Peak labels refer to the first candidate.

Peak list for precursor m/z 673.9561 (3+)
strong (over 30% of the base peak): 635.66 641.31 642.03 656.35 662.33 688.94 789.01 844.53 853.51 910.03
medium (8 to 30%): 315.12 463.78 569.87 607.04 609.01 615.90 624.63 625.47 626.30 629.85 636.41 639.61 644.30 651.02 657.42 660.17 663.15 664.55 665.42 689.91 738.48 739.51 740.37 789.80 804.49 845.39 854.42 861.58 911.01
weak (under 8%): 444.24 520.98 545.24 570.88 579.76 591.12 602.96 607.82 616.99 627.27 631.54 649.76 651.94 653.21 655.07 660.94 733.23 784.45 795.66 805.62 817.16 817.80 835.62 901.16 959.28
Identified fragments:
315.12: b3
444.24: b4
463.78: y8^2+
545.24: b5
569.87: y10^2+
607.04: y16^3+
626.30: b6-H2O
641.31: prec-H3PO4^3+
644.30: b6
660.17: y11^2+ or b12^2+
688.94: y12^2+ or b13-H3PO4^2+
738.48: y13^2+
784.45: b8-H3PO4
789.01: y14^2+
795.66: b15-H3PO4^2+
804.49: y15-H3PO4^2+
844.53: b15^2+
853.51: y15^2+
910.03: y16^2+
Best match: NSLETVGT[Phospho]PDS[Phospho]GRGRGEK (99%)
Calculated monoisotopic mass: 2018.8460 Da
Cleavages seen: 8 of 17
Neutral mass: 2018.846 Da
Residues whose order the peaks leave open: N1-S2, G7-T8, P9-D10, S11-R15, G16-K18

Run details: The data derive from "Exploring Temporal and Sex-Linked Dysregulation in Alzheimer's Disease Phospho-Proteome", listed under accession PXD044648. Sample organism: Mus musculus. The proteins were cleaved with trypsin. The spectra come from LTQ Orbitrap Elite, and fragmentation was by CID. Fragment masses are of low resolution, good to about 0.5 m/z.